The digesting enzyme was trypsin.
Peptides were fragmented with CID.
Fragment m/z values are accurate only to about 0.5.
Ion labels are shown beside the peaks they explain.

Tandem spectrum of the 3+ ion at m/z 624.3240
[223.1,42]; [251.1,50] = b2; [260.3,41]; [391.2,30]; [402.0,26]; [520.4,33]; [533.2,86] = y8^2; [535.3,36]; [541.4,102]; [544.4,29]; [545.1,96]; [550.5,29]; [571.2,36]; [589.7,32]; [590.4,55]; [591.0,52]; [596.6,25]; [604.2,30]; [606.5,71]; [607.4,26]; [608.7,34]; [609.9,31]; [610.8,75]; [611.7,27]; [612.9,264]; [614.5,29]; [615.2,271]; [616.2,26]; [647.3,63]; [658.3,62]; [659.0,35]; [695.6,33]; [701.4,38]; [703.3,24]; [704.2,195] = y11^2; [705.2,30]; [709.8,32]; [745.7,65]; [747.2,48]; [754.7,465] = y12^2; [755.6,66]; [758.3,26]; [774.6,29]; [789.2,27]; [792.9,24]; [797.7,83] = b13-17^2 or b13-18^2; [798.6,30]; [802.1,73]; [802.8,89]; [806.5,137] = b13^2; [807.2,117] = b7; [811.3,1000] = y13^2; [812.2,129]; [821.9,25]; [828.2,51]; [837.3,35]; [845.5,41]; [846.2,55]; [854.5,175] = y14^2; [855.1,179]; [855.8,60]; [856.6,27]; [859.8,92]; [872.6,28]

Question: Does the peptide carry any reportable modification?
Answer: None.

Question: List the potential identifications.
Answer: {"YSLTNIDFDRKEELK": 0.99}

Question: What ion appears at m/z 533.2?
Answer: The peak at m/z 533.2 comes from y8^2, that is, the last 8 residues (FDRKEELK), charge 2+.